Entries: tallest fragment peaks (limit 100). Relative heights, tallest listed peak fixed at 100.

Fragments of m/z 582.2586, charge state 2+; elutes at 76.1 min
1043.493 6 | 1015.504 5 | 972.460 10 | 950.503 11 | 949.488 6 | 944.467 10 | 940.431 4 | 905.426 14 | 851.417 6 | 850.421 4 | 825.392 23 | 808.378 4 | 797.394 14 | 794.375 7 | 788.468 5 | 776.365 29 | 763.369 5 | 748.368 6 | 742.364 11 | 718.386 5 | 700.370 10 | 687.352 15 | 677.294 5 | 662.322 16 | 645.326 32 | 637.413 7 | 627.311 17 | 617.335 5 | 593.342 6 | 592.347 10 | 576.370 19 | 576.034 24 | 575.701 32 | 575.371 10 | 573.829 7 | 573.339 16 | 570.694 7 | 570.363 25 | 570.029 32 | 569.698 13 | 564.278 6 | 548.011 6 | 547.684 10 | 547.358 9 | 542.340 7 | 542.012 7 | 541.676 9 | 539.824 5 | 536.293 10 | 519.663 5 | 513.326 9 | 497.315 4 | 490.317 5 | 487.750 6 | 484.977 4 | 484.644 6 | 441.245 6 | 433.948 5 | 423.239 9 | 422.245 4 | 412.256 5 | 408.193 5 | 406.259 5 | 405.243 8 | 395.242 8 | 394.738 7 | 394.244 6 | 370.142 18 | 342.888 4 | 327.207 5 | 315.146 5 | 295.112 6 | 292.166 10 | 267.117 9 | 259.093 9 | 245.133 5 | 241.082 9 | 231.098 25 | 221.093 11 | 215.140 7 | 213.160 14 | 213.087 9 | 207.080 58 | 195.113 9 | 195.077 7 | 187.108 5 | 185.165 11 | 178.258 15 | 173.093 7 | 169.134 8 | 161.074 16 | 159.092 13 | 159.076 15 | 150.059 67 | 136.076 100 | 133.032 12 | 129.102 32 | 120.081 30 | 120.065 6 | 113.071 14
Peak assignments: 150.059 is y1 +M; 207.080 is y2 +G; 370.142 is y3 +Y; 742.364 is y6 +KLM; 905.426 is y7 +Y; 259.093 is b2 +EE; 794.375 is b6; 241.082 is b2-18; 267.117 is b4-17^2; 645.326 is b5-18; 776.365 is b6-18; 231.098 is a2; 408.193 is internal LMY; 536.293 is internal YKLM; 136.076 is Y immonium
Proposed sequence: EEYKLMYGM
P(correct): 99%
Mods: none | Elemental formula: C52H78N10O16S2 | Calculated mass: 1162.5039 Da | Precursor mass error: -1.0 ppm | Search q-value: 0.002 | From protein: Trafficking protein particle complex subunit 1 (TRAPPC1, Q9Y5R8) | Protein positions: 33-41 | Neutral mass: 1162.503 Da | Residues whose order the peaks leave open: K4-M6

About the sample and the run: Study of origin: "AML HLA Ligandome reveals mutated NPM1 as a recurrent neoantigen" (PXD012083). The sample was prepared from Homo sapiens. Conditions of this sample: clinical group: acute myeloid leukemia; extract: HLA-bound peptides (immunoprecipitation). Measurement was carried out with no protease digestion. Fragmentation technique: HCD.